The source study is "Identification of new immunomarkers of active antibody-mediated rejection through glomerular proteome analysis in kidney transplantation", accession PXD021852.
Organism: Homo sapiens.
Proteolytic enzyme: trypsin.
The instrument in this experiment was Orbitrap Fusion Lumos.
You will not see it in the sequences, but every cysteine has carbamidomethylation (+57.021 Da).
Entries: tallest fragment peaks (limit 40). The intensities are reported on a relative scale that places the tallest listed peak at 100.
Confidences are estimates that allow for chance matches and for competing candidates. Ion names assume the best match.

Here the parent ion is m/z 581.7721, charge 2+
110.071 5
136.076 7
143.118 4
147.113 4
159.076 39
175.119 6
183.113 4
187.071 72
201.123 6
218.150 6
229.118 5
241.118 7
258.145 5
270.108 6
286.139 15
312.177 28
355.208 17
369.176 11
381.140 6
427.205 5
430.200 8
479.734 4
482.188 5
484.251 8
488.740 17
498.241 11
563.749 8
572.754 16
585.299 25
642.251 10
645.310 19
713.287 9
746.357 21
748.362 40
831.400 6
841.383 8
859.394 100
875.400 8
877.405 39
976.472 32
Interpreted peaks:
110.07,Imm-H
136.08,Imm-Y
147.11,y1
159.08,a2
187.07,b2
201.12,y2-17
218.15,y2
229.12,int VT(fo)
258.15,a3
286.14,b3
355.21,y3
430.20,y7-18^2
479.73,y8-18^2
484.25,y4
488.74,y8^2
585.30,y5
748.36,y6
859.39,y7-18
877.41,y7
976.47,y8
Likeliest peptide: DAVT(fo)YTEHAK (90%)
Modified residues: formylation on T4 | Elemental formula: C50H75N13O19 | Calculated mass: 1161.5302 Da | Matched intensity: 70% | Cleavages seen: 8 of 9 | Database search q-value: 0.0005 | Measured neutral mass: 1161.530 Da